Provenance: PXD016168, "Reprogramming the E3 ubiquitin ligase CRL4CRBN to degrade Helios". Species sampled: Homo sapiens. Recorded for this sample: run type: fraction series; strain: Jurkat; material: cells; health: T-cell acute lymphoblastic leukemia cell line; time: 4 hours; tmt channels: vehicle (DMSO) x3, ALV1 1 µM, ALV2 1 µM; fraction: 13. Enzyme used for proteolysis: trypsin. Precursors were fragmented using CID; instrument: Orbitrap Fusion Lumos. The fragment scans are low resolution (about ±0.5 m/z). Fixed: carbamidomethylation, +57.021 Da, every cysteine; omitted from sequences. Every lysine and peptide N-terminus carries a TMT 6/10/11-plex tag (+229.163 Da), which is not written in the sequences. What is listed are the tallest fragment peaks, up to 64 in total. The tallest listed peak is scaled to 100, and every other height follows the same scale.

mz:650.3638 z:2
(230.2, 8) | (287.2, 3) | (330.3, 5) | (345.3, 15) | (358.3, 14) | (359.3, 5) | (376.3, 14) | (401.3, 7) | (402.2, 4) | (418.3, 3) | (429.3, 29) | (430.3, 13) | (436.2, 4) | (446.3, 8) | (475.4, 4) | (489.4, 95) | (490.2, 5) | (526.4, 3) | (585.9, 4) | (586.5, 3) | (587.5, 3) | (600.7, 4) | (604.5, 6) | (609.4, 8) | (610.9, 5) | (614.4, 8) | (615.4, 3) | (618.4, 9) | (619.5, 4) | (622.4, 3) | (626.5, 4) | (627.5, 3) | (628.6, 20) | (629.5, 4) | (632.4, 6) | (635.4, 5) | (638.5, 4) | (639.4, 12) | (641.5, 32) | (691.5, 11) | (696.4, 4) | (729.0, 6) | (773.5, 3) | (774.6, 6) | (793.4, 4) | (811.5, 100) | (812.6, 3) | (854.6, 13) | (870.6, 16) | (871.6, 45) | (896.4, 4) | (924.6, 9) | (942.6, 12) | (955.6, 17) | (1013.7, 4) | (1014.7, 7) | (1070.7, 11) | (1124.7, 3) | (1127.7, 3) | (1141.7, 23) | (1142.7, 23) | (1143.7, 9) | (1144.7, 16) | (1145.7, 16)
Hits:
* DTYSDLK: almost certain
Mods: only the fixed ones; Elemental formula: C52[13C]8H96N10[15N]2O19; Theoretical neutral mass: 1298.7124 Da; Mass error: +0.5 ppm; Share of listed intensity explained: 51%; Bonds covered: 6 of 6; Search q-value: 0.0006; Species: Homo sapiens; Measured neutral mass: 1298.713 Da; Stretches of unproven order: none
Peak annotations: 376.3 (y_1), 489.4 (y_2), 604.5 (y_3), 691.5 (y_4), 854.6 (y_5), 955.6 (y_6), 345.3 (b_1), 446.3 (b_2), 609.4 (b_3), 696.4 (b_4), 811.5 (b_5), 924.6 (b_6), 358.3 (y_1-H2O), 586.5 (y_3-H2O), 429.3 (b_2-NH3), 793.4 (b_5-H2O), 418.3 (a_2), 641.5 (prec-H2O(2+)), 812.6 (b_5+i)